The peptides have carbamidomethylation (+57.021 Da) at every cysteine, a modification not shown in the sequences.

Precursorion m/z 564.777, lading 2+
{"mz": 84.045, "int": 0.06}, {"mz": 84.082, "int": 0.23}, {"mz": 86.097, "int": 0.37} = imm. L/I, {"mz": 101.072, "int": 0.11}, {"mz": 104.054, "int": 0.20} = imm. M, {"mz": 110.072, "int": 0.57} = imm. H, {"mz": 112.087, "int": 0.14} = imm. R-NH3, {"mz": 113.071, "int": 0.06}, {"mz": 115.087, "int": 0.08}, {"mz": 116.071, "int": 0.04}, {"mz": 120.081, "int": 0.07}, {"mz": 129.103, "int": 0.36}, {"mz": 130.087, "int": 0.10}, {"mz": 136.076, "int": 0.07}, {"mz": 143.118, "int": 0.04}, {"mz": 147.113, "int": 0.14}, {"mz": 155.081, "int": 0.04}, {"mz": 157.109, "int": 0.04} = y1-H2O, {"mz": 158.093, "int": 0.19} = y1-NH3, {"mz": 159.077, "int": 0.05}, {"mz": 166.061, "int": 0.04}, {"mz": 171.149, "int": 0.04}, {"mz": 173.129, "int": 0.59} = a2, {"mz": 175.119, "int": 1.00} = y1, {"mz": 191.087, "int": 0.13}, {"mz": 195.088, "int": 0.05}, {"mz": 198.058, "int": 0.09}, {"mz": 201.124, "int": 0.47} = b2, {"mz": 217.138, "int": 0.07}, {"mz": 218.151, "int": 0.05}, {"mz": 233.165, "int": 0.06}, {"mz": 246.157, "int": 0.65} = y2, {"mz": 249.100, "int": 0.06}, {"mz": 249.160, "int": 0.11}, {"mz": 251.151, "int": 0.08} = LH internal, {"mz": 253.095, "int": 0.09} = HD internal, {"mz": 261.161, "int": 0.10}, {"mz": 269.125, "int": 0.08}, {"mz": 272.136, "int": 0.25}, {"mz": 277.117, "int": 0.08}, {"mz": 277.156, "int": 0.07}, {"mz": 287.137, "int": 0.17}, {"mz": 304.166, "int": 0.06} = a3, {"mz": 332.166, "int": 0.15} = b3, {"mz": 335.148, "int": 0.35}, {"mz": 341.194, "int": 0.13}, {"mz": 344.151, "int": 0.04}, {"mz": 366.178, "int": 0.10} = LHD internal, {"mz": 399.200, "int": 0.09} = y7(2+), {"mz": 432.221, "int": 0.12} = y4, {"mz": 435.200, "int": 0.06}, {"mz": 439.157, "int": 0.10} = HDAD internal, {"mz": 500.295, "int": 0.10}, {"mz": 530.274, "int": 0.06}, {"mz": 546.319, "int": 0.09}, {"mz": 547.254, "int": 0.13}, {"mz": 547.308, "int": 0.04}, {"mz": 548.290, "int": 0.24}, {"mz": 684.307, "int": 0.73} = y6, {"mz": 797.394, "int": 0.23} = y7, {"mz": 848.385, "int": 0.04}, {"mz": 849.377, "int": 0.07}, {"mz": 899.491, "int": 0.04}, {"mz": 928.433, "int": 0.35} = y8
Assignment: TVMLHDADAR
Confidence in the match: 99%
Calculated monoisotopic mass: 1127.5393 Da | Bond coverage: 6 of 9 | Taxon: Streptomyces rimosus | Residues the ladder does not order: T1-V2, H5-D6, A7-D8

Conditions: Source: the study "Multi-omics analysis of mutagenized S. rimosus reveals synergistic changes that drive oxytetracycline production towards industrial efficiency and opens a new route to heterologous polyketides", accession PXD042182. The specimen is from Streptomyces rimosus subsp. rimosus. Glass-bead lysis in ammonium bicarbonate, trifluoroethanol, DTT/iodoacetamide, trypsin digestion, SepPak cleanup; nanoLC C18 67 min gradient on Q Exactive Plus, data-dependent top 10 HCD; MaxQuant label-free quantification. Experimental condition: material: cells. Enzyme: trypsin. The software merged each recognised isotope cluster into one peak at charge 1.